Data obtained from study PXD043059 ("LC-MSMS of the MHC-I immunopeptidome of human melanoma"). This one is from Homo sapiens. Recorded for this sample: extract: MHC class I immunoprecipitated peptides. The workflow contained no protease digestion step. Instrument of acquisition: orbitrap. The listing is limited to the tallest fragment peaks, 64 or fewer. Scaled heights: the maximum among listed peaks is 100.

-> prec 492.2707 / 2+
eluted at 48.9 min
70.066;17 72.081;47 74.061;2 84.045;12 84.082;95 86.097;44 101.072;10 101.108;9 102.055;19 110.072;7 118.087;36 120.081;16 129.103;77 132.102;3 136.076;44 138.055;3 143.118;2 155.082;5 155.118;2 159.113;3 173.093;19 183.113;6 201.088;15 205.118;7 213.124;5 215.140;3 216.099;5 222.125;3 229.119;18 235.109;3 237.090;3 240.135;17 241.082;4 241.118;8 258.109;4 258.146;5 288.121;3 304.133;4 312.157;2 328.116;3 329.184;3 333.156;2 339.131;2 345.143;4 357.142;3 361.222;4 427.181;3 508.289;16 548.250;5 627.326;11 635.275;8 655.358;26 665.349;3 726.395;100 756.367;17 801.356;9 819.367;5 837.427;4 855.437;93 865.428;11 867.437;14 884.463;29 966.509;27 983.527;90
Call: KEAFFSRV - 0.99
Modifications: none
Mass error: +3.3 ppm
Cleavages seen: 6 of 7
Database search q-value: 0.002
Source protein: Zinc finger C3HC-type protein 1 (ZC3HC1, Q86WB0)
Location: 75-82
Observed mass: 982.527 Da
Stretches of unproven order: S6-R7
Annotated peaks: 118.09 y1 +V | 361.22 y3 +SR | 508.29 y4 +F | 655.36 y5 +F | 726.40 y6 +A | 855.44 y7 +E | 258.15 b2 +KE | 329.18 b3 +A | 837.43 y7-H2O | 240.14 b2-H2O | 241.12 b2-NH3 | 101.11 a1 | 983.53 precursor | 72.08 V immonium | 84.05 E-H2O immonium | 84.08 K-NH3 immonium | 102.06 E immonium | 120.08 F immonium